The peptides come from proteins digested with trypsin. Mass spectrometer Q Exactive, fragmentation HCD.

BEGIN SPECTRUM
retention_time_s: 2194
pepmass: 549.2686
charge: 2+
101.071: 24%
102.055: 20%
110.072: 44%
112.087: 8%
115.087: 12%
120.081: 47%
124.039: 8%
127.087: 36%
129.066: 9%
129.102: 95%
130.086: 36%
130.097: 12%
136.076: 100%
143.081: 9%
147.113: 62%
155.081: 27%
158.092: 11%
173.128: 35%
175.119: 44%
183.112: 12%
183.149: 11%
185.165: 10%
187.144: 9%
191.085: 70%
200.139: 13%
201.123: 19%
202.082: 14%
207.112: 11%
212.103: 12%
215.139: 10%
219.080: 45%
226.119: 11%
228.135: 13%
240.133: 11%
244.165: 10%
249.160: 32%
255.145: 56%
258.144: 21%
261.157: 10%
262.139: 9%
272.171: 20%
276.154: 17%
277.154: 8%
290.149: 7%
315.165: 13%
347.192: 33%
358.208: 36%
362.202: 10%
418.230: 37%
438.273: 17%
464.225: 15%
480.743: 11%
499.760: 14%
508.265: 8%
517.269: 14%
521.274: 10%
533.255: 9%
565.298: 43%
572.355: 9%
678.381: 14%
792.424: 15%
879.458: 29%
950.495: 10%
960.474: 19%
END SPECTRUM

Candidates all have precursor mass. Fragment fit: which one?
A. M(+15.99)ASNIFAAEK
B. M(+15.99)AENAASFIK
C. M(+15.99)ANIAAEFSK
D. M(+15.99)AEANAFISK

Candidate A. Matching the b and y ions to the spectrum gives 10 for A, 4 for B, 4 for C and 4 for D.

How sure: 99%
Annotated peaks:
- imm E, 102.055
- imm F, 120.081
- y1-H2O, 129.102
- y1-NH3, 130.086
- y1, 147.113
- b2-CH4SO, 155.081
- a2, 191.085
- b2, 219.080
- y2-H2O, 258.144
- y2, 276.154
- internal-FAA, 290.149
- internal-SNI, 315.165
- y3, 347.192
- y4, 418.230
- precursor-CH4SO++, 517.269
- y5, 565.298
- y6, 678.381
- y7, 792.424
- y8, 879.458
- y9, 950.495